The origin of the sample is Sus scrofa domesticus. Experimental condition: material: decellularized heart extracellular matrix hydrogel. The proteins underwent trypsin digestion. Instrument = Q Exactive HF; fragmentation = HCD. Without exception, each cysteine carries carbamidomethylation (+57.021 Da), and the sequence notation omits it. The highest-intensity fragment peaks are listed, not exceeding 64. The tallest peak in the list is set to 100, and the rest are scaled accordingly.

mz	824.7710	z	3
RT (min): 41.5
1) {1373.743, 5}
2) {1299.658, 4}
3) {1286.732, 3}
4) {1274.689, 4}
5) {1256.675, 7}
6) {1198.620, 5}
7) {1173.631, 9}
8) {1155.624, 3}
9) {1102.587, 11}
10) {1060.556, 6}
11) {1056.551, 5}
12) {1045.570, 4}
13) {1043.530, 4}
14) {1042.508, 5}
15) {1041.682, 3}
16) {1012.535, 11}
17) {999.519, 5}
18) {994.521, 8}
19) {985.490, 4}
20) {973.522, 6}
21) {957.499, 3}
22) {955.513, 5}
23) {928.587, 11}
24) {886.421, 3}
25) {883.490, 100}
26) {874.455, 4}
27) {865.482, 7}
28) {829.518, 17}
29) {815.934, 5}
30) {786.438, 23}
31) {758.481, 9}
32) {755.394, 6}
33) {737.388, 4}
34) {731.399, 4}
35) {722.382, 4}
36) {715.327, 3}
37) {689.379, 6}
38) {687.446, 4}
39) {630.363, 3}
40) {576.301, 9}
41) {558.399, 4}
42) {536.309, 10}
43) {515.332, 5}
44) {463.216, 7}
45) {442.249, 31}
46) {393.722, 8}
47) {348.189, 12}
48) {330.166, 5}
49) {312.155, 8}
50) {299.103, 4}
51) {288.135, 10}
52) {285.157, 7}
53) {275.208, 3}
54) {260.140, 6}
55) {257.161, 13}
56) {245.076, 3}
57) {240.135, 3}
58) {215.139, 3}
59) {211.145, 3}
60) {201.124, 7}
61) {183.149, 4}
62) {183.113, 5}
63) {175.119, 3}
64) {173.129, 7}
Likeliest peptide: VTEITKDSVSITWEPPLLDGGSK
Posterior probability: 99%
Theoretical neutral mass: 2471.2795 Da
Mass error: +4.7 ppm
Bonds covered: 14 of 22
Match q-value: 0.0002
Neutral mass: 2471.291 Da
Peaks accounted for:
1) {1373.743, 5} ?
2) {1299.658, 4} y12+
3) {1286.732, 3} ?
4) {1274.689, 4} b12+
5) {1256.675, 7} b12-H2O+
6) {1198.620, 5} y11+
7) {1173.631, 9} b11+
8) {1155.624, 3} b11-H2O+
9) {1102.587, 11} ?
10) {1060.556, 6} b10+
11) {1056.551, 5} ?
12) {1045.570, 4} ?
13) {1043.530, 4} b10-NH3+
14) {1042.508, 5} ?
15) {1041.682, 3} ?
16) {1012.535, 11} y10+
17) {999.519, 5} ?
18) {994.521, 8} y10-H2O+
19) {985.490, 4} ?
20) {973.522, 6} b9+
21) {957.499, 3} ?
22) {955.513, 5} b9-H2O+
23) {928.587, 11} ?
24) {886.421, 3} ?
25) {883.490, 100} y9+
26) {874.455, 4} b8+
27) {865.482, 7} y9-H2O+
28) {829.518, 17} ?
29) {815.934, 5} ?
30) {786.438, 23} y8+
31) {758.481, 9} ?
32) {755.394, 6} ?
33) {737.388, 4} ?
34) {731.399, 4} ?
35) {722.382, 4} ?
36) {715.327, 3} ?
37) {689.379, 6} y7+
38) {687.446, 4} ?
39) {630.363, 3} ?
40) {576.301, 9} y6+
41) {558.399, 4} ?
42) {536.309, 10} PPLLD internal
43) {515.332, 5} ?
44) {463.216, 7} y5+
45) {442.249, 31} y9++
46) {393.722, 8} y8++
47) {348.189, 12} y4+
48) {330.166, 5} b3+
49) {312.155, 8} b3-H2O+
50) {299.103, 4} ?
51) {288.135, 10} TW internal
52) {285.157, 7} ?
53) {275.208, 3} ?
54) {260.140, 6} TW-CO internal
55) {257.161, 13} ?
56) {245.076, 3} ?
57) {240.135, 3} ?
58) {215.139, 3} IT internal
59) {211.145, 3} PL internal
60) {201.124, 7} b2+
61) {183.149, 4} PL-CO internal
62) {183.113, 5} b2-H2O+
63) {175.119, 3} ?
64) {173.129, 7} a2+